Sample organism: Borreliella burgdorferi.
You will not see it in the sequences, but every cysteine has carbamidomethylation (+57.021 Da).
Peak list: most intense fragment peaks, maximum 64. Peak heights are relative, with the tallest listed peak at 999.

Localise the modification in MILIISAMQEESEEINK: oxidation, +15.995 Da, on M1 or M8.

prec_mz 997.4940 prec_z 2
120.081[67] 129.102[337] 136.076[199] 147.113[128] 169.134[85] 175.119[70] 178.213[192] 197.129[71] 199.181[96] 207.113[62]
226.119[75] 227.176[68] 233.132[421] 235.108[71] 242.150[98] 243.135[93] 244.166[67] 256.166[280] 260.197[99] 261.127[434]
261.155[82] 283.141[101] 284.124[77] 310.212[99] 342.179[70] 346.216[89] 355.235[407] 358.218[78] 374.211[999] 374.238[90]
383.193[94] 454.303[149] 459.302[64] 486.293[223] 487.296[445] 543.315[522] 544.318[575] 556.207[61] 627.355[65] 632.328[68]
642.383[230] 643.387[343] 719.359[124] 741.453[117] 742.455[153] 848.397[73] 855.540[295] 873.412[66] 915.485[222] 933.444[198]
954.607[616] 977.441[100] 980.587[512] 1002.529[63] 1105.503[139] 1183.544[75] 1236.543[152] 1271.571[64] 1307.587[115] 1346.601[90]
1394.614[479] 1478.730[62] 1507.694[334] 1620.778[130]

The signal assigned to b3 at 374.211, b4 at 487.296 and y12 at 1394.614 is compatible with M1 and not with M8. M(+15.99)ILIISAMQEESEEINK, modified at M1.

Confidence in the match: very strong
Ions assigned: 129.102 (y1-H2O); 147.113 (y1); 197.129 (b2-CH4SO); 233.132 (a2); 261.127 (b2); 261.155 (y2); 310.212 (b3-CH4SO); 346.216 (a3); 374.211 (b3); 374.238 (y3); 459.302 (a4); 487.296 (b4); 632.328 (y5); 719.359 (y6); 848.397 (y7); 977.441 (y8); 1105.503 (y9); 1236.543 (y10); 1307.587 (y11); 1394.614 (y12); 1507.694 (y13)